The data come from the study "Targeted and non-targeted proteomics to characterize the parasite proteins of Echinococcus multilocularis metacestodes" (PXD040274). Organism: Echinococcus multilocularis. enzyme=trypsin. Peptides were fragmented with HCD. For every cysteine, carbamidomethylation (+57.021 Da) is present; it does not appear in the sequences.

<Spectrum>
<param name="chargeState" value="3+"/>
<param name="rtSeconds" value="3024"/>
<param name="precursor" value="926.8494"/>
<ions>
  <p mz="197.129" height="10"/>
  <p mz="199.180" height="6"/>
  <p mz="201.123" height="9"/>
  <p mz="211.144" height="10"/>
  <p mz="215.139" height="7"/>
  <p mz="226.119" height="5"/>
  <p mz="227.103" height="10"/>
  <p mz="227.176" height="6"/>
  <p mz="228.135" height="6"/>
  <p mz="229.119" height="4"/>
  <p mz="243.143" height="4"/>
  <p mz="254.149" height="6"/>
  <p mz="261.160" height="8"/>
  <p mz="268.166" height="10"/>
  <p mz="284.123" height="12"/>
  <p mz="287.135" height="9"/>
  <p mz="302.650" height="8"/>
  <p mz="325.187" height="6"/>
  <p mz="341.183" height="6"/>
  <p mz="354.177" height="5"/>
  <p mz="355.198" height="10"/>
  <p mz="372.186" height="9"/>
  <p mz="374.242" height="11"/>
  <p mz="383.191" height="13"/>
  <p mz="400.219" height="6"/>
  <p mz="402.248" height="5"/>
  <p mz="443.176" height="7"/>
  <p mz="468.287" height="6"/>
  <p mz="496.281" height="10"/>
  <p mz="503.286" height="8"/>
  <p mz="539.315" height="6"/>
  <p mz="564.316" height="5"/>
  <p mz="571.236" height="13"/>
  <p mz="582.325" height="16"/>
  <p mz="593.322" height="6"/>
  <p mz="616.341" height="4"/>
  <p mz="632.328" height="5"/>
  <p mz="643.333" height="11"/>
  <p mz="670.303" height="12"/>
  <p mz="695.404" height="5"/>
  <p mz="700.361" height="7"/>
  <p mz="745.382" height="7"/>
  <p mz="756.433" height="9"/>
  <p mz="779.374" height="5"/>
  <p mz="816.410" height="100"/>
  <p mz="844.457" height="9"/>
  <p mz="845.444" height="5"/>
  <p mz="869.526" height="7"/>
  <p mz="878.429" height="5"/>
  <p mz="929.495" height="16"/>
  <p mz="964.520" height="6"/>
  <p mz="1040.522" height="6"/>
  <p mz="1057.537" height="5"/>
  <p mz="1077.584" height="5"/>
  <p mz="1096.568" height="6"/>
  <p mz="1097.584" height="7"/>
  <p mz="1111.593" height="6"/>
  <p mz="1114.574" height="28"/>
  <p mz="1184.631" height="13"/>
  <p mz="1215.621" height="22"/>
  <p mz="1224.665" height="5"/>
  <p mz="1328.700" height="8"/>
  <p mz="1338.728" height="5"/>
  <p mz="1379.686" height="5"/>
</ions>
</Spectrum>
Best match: GGKEPLPEGVLFLLLTGQIPSEEQVK (0.99)
Modified residues: none; Precursor error: +1.8 ppm; Matched intensity: 70%; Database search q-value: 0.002; Species: Echinococcus multilocularis; Measured neutral mass: 2777.526 Da; Order not fixed by the main ion series: G1-K3, P5-L6, P7-V10, P20-S21, Q24-K26
What each peak is:
374.242: y3
503.286: y4
632.328: y5
816.410: y7
929.495: y8
1057.537: y9
1114.574: y10
1215.621: y11
1328.700: y12
243.143: b3
372.186: b4
582.325: b6
964.520: b10
1077.584: b11
1224.665: b12
1040.522: y9-NH3
1096.568: y10-H2O
226.119: b3-NH3
354.177: b4-H2O
564.316: b6-H2O
197.129: internal LT-H2O
199.180: internal LL-CO
211.144: internal PL
215.139: internal LT
227.103: internal EP
227.176: internal LL
228.135: internal QV
261.160: internal LF
284.123: internal PEG
287.135: internal TGQ
355.198: internal KEP
383.191: internal PEGV
400.219: internal LTGQ
443.176: internal PSEE
496.281: internal PEGVL
571.236: internal PSEEQ
670.303: internal PSEEQV